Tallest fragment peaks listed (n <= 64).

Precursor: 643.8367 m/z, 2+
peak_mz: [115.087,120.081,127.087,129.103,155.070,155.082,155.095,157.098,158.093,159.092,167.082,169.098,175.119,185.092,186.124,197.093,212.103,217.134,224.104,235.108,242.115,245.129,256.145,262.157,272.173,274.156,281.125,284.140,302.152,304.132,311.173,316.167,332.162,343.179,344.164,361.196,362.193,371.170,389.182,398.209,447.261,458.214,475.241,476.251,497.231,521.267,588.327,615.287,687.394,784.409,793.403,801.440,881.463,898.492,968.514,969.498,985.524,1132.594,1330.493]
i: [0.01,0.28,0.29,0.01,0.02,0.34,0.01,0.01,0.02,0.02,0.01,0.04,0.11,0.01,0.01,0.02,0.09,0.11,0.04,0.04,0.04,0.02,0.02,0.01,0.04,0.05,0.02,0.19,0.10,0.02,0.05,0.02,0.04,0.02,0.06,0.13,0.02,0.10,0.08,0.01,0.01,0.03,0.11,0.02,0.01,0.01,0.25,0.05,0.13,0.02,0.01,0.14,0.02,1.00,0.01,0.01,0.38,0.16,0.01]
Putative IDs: {"GPFSPNVLNWR": "99%"}
Backbone bonds with an ion: 9 of 10; Protein's organism: Homo sapiens; Order not shown by the fragments: G1-P2
Peaks accounted for:
- 898.492: y7
- 985.524: y8
- 155.082: b2
- 127.087: a2
- 120.081: F immonium
- 588.327: y4
- 284.140: b3-18
- 1132.594: y9
- 801.440: y6
- 361.196: y2
- 687.394: y5
- 217.134: PF-28 internal
- 175.119: y1
- 475.241: y3
- 371.170: b4-18
- 302.152: b3
- 212.103: PN internal
- 389.182: b4
- 274.156: a3
- 311.173: PNV internal
- 332.162: PFS internal
- 235.108: FS internal
- 458.214: y3-17
- 159.092: W immonium
- 881.463: y7-17
- 784.409: y6-17
- 245.129: PF internal
- 158.093: y1-17
- 185.092: SP internal
- 167.082: SP-18 internal
- 157.098: SP-28 internal

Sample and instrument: The sample was taken from Homo sapiens. MS2 fragmentation method: HCD.